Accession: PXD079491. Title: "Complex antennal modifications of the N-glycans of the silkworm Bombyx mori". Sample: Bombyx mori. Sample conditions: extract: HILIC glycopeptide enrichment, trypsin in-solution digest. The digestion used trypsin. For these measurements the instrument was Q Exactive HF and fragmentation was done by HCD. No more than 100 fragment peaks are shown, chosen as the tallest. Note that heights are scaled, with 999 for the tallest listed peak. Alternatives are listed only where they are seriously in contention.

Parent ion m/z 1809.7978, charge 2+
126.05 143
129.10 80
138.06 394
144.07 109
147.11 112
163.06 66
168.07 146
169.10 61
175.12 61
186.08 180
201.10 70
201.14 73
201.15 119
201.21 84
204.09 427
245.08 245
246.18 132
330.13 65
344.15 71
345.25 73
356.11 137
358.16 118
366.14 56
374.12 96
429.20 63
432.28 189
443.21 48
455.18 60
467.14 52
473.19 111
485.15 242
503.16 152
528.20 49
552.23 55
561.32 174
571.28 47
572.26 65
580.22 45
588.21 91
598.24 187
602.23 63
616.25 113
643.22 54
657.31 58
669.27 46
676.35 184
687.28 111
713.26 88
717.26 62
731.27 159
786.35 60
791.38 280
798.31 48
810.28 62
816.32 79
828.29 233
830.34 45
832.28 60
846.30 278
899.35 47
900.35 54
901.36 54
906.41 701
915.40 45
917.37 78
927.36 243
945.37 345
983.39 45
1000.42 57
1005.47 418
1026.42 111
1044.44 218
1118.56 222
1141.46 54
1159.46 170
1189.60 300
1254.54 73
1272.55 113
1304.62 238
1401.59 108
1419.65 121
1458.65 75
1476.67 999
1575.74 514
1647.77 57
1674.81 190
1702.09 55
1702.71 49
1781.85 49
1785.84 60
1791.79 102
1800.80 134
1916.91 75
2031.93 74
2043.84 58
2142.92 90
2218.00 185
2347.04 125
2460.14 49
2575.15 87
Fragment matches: 129.10 y1-H2O, 147.11 y1, 245.08 int ED, 246.18 y2, 330.13 int DDV, 344.15 int LDD, 345.25 y3, 356.11 b3-H2O, 358.16 int DEL, 374.12 b3, 429.20 int DDVV, 432.28 y4, 443.21 int LDDV, 473.19 int DELD, 485.15 b4-H2O, 503.16 b4, 561.32 y5, 598.24 b5-H2O, 616.25 b5, 676.35 y6, 713.26 b6-H2O, 731.27 b6, 791.38 y7, 828.29 b7-H2O, 846.30 b7, 906.41 y8, 917.37 a8, 927.36 b8-H2O, 945.37 b8, 1005.47 y9, 1026.42 b9-H2O, 1044.44 b9, 1118.56 y10, 1141.46 b10-H2O, 1159.46 b10, 1189.60 y11, 1254.54 b11-H2O, 1272.55 b11, 1304.62 y12, 1401.59 b12, 1419.65 y13, 1458.65 y14-H2O, 1476.67 y14, 1575.74 y15, 1674.81 y16, 1785.84 y17-NH3, 1800.80 precursor-H2O++, 1916.91 y18, 2031.93 y19, 2043.84 b18, 2142.92 b19, 2218.00 y21, 2347.04 y22, 2460.14 y23, 2575.15 y24
Call: EEDELDDVVDIEGEDNQVVGDDALVDDDESVVK
Assignment confidence: confident, 99%
Calculated monoisotopic mass: 3617.5752 Da
Error: +1.6 ppm
Intensity explained: 72%
Taxon: Bombyx mori
Precursor neutral mass: 3617.581 Da
Peptide ends: one end was not made by the enzyme
Order not fixed by the main ion series: E1-D3, G13-E14, N16-Q17